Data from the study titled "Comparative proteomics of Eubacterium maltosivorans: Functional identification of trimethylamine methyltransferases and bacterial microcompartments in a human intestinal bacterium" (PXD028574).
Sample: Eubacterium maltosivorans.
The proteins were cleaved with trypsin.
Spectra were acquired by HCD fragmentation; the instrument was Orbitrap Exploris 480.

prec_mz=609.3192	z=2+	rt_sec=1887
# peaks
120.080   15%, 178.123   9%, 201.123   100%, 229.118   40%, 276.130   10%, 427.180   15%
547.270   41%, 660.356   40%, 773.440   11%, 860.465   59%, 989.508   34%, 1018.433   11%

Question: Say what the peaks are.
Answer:
201.123,a2
860.465,y8
547.270,y5
660.356,y6
229.118,b2
989.508,y9
427.180,b4-H2O
773.440,y7

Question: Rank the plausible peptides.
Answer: DLESLIGEDVK
Probability correct: 0.99

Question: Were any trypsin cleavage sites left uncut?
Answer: No.

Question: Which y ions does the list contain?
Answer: y5, y6, y7, y8 and y9.

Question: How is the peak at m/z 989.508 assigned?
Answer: m/z 989.508: y9, the last 9 residues (ESLIGEDVK), charge 1+.

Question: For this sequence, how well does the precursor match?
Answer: By calculation the m/z is 609.3166, which means an error of +4.2 ppm.